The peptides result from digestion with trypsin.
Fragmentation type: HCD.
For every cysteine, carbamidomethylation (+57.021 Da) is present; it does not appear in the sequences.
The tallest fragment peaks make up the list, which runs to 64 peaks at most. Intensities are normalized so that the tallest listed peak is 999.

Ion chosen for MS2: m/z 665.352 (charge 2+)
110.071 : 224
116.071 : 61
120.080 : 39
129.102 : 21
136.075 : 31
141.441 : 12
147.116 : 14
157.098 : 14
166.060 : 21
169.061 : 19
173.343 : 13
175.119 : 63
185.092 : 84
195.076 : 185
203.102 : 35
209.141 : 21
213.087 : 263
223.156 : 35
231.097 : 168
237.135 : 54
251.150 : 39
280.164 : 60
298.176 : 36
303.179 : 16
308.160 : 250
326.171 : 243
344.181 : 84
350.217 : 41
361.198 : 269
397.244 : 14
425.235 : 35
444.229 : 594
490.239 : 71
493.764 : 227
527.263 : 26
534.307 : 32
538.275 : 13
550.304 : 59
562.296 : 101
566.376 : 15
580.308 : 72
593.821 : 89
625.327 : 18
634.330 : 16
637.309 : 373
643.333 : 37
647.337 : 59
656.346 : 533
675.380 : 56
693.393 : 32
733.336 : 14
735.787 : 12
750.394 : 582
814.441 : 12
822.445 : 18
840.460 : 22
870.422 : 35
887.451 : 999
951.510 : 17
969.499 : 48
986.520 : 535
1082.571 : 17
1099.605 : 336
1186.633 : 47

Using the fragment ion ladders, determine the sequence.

Precursor neutral mass is 1328.689 Da (m/z 665.352, charge state 2+).

y ions, from the C-terminus, starting at water plus a proton (19.018):
y1 175.119: +156.101 = R
y2 361.198: +186.079 = W
y3 490.239: +129.041 = E
y4 637.309: +147.070 = F
y5 750.394: +113.085 = L/I
y6 887.451: +137.057 = H
y7 986.520: +99.069 = V
y8 1099.605: +113.085 = L/I
y9 1186.633: +87.028 = S
Taking the last y ion from MH+ leaves 143.06 = T with the terminal +42.01

Beginning at a proton (1.007), read the b ions from the N-terminus:
b2 231.097: +230.090 = a gap, perhaps E + T, or M + V
b3 344.181: +113.084 = L/I
b5 580.308: +236.127 = a gap, perhaps H + V
b6 693.393: +113.085 = L/I
b7 840.460: +147.067 = F
b8 969.499: +129.039 = E
Delta mass, final b ion to full peptide (MH+ minus water): 342.19 = a gap, perhaps R + W

The spectrum matches (ac)-TSIVHLFEWR, whose calculated mass is 1328.688 Da. Telling L from I takes more than these masses.

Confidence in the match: 99%
Annotation:
175.119 y1
361.198 y2
490.239 y3
637.309 y4
750.394 y5
887.451 y6
444.229 y6++
986.520 y7
493.764 y7++
1099.605 y8
550.304 y8++
1186.633 y9
593.821 y9++
231.097 b2
344.181 b3
580.308 b5
693.393 b6
840.460 b7
969.499 b8
870.422 y6-NH3
1082.571 y8-NH3
213.087 b2-H2O
326.171 b3-H2O
425.235 b4-H2O
562.296 b5-H2O
675.380 b6-H2O
822.445 b7-H2O
116.071 a1
203.102 a2
656.346 prec-H2O++
209.141 int VH-CO
223.156 int HL-CO
237.135 int VH
251.150 int HL
350.217 int IVH
527.263 int HLFE
110.071 H immonium
120.080 F immonium